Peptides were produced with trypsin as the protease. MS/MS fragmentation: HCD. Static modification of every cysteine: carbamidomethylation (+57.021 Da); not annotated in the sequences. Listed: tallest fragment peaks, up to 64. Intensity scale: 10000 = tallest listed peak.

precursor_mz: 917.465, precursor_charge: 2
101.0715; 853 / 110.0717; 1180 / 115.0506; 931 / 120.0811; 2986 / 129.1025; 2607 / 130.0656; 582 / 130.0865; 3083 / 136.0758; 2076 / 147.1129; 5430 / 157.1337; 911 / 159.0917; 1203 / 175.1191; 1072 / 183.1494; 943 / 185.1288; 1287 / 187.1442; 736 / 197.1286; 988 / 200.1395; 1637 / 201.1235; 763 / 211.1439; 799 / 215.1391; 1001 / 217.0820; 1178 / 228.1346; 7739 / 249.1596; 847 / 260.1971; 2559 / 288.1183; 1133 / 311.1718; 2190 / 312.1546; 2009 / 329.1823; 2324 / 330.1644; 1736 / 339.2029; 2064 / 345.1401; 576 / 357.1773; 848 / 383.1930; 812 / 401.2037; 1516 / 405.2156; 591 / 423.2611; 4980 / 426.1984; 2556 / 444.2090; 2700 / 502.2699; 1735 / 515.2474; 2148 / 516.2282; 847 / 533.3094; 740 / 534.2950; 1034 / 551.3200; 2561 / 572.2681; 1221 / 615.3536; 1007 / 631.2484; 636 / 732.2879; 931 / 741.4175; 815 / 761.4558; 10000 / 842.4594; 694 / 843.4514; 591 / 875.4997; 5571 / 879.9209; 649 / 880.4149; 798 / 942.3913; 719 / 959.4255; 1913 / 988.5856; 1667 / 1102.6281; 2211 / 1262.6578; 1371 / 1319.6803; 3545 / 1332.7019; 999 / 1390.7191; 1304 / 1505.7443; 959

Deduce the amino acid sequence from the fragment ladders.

In neutral form, the 2+ precursor at m/z 917.465 has a mass of 1832.915 Da.

y series, reading in from the C-terminus, initial value water plus a proton (19.018):
y1 147.1129: +128.0951 = K
y2 260.1971: +113.0842 = L/I
y3 423.2611: +163.0640 = Y
y4 551.3200: +128.0589 = Q
y6 761.4558: +210.1358 = perhaps L/I + P (order unknown)
y7 875.4997: +114.0439 = N
y8 988.5856: +113.0859 = L/I
y9 1102.6281: +114.0425 = N
y10 1262.6578: +160.0297 = C(+57.02)
y11 1319.6803: +57.0225 = G
y12 1390.7191: +71.0388 = A
y13 1505.7443: +115.0252 = D
Difference between MH+ and the last y ion: 328.18 = unidentified residues

Reading from the N-terminal end, the b series starts at a proton (1.007):
b 115.0506: +114.0433 = a mass that would fit N, or G + G
b 228.1346: +113.0840 = L/I
b 329.1823: +101.0477 = T
b 444.2090: +115.0267 = D
b 515.2474: +71.0384 = A
b 572.2681: +57.0207 = G
b 959.4255: +387.1574 = unidentified residues

These steps get as far as <gap 114.0433>LTDAGCNLN<gap 210.1358>QYLK, leaving the gaps open. L = Leu or Ile.

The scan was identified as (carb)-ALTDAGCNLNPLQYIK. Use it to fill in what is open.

(carb)-A weighs 114.043, for the gap of 114.0433.
PL weighs 210.137, for the gap of 210.1358.
The whole peptide comes to 1832.909 Da, against 1832.915 measured.

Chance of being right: 99%
Identified fragments:
y6	761.4558
b2	228.1346
y7	875.4997
y1	147.1129
y3	423.2611
y11	1319.6803
y1-NH3	130.0865
b4	444.2090
y1-H2O	129.1025
y4	551.3200
y2	260.1971
b4-H2O	426.1984
b3	329.1823
y9	1102.6281
b3-H2O	311.1718
b5	515.2474
imm(Y)	136.0758
internal PLQ	339.2029
internal LTD-H2O	312.1546
b9	959.4255
internal LTD	330.1644
internal PLQY	502.2699
y8	988.5856
a2	200.1395
internal LTDA	401.2037
y10	1262.6578
y12	1390.7191
b6	572.2681
internal TD	217.0820
internal TDA	288.1183
y4-NH3	534.2950
internal PLQYI	615.3536
internal LT	215.1391
internal LT-H2O	197.1286
y13	1505.7443
internal PL-CO	183.1494
b1	115.0506
imm(Q)	101.0715
internal PL	211.1439
y4-H2O	533.3094
internal LT-CO	187.1442
b9-NH3	942.3913
internal LQY	405.2156
internal TDAG	345.1401